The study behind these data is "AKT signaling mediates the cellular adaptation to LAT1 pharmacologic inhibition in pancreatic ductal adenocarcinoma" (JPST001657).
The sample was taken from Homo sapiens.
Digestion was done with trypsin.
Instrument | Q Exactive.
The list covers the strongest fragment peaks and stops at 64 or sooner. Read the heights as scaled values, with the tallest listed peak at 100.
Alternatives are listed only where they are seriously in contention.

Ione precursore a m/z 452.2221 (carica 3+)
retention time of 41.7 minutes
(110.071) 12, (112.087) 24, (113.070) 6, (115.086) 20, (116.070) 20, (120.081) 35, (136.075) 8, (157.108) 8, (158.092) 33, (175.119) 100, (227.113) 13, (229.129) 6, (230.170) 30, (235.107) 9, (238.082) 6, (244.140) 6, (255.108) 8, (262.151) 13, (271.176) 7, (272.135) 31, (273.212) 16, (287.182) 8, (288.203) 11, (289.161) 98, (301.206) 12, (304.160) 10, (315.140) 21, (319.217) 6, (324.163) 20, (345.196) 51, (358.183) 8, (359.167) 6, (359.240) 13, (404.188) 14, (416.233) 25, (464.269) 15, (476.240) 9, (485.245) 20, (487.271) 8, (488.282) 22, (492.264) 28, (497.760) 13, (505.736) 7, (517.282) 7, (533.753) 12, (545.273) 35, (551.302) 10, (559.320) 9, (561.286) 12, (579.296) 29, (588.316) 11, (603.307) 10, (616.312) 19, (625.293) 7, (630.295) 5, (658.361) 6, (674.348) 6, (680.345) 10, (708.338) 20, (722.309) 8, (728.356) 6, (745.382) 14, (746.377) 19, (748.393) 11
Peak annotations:
mz,ion
175.119,y1 +R
289.161,y2 +N
404.188,y3 +N[Deamidated]
324.163,y5++ +SR
505.736,y8++ +FSE
345.196,b1 +[TMT6plex]-D
492.264,b2 +F
579.296,b3 +S
708.338,b4 +E
476.240,b6++ +SR
533.753,b7++ +N[Deamidated]
157.108,y1-H2O
158.092,y1-NH3
272.135,y2-NH3
630.295,y5-NH3
561.286,b3-H2O
464.269,a2
551.302,a3
680.345,a4
235.107,int FS
244.140,int SR
359.167,int SRN[Deamidated]
112.087,immonium R-NH3
120.081,immonium F
230.170,tag ion
Proposed peptides:
* [TMT6plex]-DFSESRN[Deamidated]NR - 0.99
Mass error: -2.3 ppm; Share of listed intensity explained: 57%; Bond coverage: 7 of 8; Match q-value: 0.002; From protein: Heterogeneous nuclear ribonucleoprotein L (HNRNPL, P14866); Organism: Homo sapiens; Precursor neutral mass: 1353.644 Da